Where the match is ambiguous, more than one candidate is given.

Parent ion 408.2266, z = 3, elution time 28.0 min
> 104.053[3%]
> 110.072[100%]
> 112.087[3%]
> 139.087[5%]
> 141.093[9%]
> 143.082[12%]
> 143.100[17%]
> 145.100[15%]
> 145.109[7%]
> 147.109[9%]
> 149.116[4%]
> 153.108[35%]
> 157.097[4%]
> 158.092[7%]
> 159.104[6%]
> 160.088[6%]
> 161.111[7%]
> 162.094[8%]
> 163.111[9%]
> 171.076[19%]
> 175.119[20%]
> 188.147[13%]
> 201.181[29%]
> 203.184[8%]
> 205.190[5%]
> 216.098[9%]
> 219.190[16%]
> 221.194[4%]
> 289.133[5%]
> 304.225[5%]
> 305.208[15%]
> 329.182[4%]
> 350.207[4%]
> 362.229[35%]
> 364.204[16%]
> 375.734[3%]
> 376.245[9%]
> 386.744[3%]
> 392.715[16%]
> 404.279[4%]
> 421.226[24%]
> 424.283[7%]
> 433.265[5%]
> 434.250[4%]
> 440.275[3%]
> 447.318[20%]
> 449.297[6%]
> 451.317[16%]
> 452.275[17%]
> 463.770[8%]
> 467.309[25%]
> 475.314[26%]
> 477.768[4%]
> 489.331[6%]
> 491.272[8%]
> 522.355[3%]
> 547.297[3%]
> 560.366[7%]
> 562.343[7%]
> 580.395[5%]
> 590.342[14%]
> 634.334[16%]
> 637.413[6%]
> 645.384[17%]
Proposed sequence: [iTRAQ8plex]-FHSQLMR
Probability correct: 95%
Other possibilities: none close
PTMs: an iTRAQ 8-plex tag on the N-terminus | Precursor mass error: -1.3 ppm
Interpreted peaks: 110.072 is imm H | 175.119 is y_1 | 452.275 is b_1 | 634.334 is y_5 | 424.283 is a_1 | 158.092 is y_1-NH3 | 289.133 is y_2-NH3 | 329.182 is internal-SQL | 547.297 is y_4 | 112.087 is imm R-NH3 | 104.053 is imm M

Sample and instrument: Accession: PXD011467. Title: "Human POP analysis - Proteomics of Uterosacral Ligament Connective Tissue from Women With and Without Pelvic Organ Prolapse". Derived from Homo sapiens. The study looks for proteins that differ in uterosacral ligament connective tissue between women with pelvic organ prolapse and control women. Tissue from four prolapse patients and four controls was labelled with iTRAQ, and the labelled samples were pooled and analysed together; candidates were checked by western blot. Sample conditions: material: uterosacral ligament connective tissue. Digestion protease: trypsin. Source instrument: Q Exactive.